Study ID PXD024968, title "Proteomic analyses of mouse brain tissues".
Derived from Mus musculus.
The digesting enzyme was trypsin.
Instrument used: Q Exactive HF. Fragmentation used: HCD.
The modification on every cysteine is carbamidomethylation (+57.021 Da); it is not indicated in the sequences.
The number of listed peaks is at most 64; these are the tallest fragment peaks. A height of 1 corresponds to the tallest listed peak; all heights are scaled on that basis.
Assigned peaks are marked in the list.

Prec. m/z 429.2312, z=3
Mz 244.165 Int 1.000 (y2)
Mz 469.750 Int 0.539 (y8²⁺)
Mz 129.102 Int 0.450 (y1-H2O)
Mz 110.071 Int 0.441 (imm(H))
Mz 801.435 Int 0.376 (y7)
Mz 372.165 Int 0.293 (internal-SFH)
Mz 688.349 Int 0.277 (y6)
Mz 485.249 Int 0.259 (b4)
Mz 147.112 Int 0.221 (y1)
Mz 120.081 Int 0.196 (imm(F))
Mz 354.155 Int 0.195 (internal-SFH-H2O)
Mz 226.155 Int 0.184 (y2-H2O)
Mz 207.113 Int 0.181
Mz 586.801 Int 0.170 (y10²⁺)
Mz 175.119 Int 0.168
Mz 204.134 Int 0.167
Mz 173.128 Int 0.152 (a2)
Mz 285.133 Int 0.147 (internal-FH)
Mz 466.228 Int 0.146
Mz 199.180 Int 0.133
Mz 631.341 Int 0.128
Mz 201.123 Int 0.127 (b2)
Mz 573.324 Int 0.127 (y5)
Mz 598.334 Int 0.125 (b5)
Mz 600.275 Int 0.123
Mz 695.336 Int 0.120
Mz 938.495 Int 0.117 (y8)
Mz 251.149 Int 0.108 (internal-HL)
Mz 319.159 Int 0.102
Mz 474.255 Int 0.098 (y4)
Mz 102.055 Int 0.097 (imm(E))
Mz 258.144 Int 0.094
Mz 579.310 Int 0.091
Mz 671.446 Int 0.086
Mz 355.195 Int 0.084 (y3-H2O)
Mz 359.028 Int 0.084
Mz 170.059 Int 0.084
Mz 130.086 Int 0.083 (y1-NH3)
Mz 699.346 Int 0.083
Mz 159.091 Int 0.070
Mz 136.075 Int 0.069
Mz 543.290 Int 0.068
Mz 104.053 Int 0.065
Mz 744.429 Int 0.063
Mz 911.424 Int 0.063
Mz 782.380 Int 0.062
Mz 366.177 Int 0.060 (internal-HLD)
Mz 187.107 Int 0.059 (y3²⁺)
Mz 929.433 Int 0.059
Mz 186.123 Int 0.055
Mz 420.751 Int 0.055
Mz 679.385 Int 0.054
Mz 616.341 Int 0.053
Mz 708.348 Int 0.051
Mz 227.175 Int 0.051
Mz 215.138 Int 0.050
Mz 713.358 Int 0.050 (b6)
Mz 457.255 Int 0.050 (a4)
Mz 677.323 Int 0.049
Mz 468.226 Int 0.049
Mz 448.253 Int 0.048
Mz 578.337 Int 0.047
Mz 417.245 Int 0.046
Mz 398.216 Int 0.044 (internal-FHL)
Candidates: {"LSFHLDVTEPK": "99%"}
Mods: none; Error: +0.3 ppm; Explained intensity: 68%; Bond coverage: 10 of 10; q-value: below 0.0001; From protein: Obscurin (Obscn, A2AAJ9); Protein positions: 1310-1320; Measured neutral mass: 1284.672 Da